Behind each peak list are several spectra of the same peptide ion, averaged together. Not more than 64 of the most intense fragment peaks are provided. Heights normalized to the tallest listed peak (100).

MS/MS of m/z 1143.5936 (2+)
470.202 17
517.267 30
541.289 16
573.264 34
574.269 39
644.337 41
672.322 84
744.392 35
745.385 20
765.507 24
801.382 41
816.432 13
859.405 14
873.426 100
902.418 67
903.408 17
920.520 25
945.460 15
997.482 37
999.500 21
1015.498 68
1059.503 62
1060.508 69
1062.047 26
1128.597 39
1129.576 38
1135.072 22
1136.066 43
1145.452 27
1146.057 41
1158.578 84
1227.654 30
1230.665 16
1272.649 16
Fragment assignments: 517.267 -> y4; 744.392 -> y6 +NL; 873.426 -> y7 +E; 1059.503 -> y8 +W; 1158.578 -> y9 +V; 573.264 -> b6; 672.322 -> b7 +V; 801.382 -> b8 +E; 902.418 -> b9 +T; 1015.498 -> b10 +L; 1128.597 -> b11 +I; 1227.654 -> b12 +V; 997.482 -> b10-H2O; 644.337 -> a7; 1135.072 -> prec-NH3^2; 745.385 -> y6 iso1; 903.408 -> b9 iso1; 1060.508 -> y8 iso1
Shortlist:
#1 ALEMGAVETLIVWENLDINR (confidence 99%)
Modified residues: none
Bond coverage: 10 of 19
Order taken from the database: A1-A6, N15-L16, D17-R20

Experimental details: The sample was prepared from Zea mays. These are CID spectra.